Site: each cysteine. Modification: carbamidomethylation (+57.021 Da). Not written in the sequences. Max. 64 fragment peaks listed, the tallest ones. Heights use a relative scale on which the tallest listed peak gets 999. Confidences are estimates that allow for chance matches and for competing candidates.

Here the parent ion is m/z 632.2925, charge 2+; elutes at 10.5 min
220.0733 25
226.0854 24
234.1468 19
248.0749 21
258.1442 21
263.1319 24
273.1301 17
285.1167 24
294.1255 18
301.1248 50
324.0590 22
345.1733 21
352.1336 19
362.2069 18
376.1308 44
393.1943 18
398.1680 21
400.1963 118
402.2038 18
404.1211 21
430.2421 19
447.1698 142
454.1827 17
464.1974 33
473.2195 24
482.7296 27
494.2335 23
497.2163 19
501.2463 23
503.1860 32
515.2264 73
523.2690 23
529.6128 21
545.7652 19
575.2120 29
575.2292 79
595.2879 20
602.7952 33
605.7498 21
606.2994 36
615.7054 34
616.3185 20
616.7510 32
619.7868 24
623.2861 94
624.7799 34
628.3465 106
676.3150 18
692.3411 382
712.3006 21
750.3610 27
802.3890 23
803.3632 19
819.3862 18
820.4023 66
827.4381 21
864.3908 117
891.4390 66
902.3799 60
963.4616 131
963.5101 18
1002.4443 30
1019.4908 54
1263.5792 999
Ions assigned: y(2)+ at 234.1468; y(3)+ at 362.2069; y(6)+ at 692.3411; y(8)+ at 864.3908; y(9)+ at 963.4616; b(2)+ at 301.1248; b(3)+ at 400.1963; b(4)+ at 515.2264; b(8)+ at 902.3799; y(3)-NH3+ at 345.1733; y(5)-NH3++ at 258.1442; y(9)-H2O++ at 473.2195; b(4)-H2O+ at 497.2163; a(2)+ at 273.1301; prec-H2O++ at 623.2861; prec+ at 1263.5792
Potential peptides:
* HYVN[Deamidated]GCAVQSK	98%
Chemical formula: C53H82N16O18S; Theoretical neutral mass: 1262.5714 Da; Error: -0.7 ppm; Intensity explained: 59%; Backbone bonds with an ion: 6 of 10; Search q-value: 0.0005; Protein: 3'(2'),5'-bisphosphate nucleotidase CysQ (cysQ, Q57FI3); Residues: 19-29; Residues whose order the peaks leave open: H1-Y2, C6-V8, S10-K11

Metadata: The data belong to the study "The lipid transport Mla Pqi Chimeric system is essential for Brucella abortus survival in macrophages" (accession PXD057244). Source organism: Brucella abortus. Conditions of this sample: material: cell lysate; extract: Strep-tag affinity pull-down of MpcA (MagStrep XT beads). Digestion enzyme: trypsin. Source instrument: timsTOF Pro.